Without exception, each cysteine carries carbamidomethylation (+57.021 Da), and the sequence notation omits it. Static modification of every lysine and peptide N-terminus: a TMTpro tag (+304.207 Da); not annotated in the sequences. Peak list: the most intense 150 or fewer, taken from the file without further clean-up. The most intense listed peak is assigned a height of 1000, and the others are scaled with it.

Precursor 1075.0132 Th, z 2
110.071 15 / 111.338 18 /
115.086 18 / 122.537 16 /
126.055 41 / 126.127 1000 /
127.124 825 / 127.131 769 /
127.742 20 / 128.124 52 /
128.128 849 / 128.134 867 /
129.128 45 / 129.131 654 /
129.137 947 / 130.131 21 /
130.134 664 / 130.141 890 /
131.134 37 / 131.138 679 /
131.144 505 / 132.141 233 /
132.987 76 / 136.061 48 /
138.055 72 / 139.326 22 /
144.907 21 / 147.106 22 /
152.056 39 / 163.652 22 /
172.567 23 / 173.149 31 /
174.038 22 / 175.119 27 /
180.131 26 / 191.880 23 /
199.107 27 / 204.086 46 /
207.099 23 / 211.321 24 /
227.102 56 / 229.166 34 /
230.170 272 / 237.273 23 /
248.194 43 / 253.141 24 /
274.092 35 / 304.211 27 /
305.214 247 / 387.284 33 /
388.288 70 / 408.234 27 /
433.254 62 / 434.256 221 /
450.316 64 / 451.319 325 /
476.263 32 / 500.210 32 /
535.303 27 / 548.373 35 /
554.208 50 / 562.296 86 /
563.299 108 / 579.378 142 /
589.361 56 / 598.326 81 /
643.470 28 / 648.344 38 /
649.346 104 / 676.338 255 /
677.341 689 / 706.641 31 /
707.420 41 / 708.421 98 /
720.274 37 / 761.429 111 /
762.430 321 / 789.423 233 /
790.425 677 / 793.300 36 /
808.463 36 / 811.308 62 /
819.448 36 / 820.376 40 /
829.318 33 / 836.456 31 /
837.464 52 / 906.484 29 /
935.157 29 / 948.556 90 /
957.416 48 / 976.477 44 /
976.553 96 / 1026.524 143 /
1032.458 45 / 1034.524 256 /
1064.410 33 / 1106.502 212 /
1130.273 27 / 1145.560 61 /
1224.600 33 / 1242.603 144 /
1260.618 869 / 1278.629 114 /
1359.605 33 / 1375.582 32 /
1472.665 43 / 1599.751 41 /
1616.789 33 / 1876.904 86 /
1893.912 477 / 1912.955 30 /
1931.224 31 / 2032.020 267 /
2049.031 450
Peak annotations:
451.32 y1+
579.38 y2+
708.42 y3+
837.46 y4+
1359.61 y8+
434.26 b1+
563.30 b2+
677.34 b3+
790.43 b4+
1145.56 b7+
819.45 y4-H2O+
906.48 y5-H3PO4+
535.30 a2+
649.35 a3+
762.43 a4+
305.21 whole tag
126.13 reporter ion
127.12 reporter ion
127.13 reporter ion
128.12 reporter ion
128.13 reporter ion
128.13 reporter ion
129.13 reporter ion
129.13 reporter ion
129.14 reporter ion
130.13 reporter ion
130.13 reporter ion
130.14 reporter ion
131.13 reporter ion
131.14 reporter ion
131.14 reporter ion
132.14 reporter ion
Candidates:
  EENLPEES[Phospho]EEQK: 0.99
Modifications: phosphorylation on S8
Formula: C75[13C]14H144N17[15N]4O37P
Theoretical neutral mass: 2148.0121 Da
Precursor error: -0.1 ppm
Intensity explained: 65%
Backbone bonds with an ion: 9 of 11
Source protein: Golgi integral membrane protein 4 (Golim4, Q8BXA1)
Location: 533-544
Species: Mus musculus
Measured neutral mass: 2148.012 Da

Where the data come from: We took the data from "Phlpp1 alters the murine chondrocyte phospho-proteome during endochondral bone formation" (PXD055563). Source organism: Mus musculus. Digestion enzyme: trypsin. These spectra were measured on Orbitrap Fusion Lumos.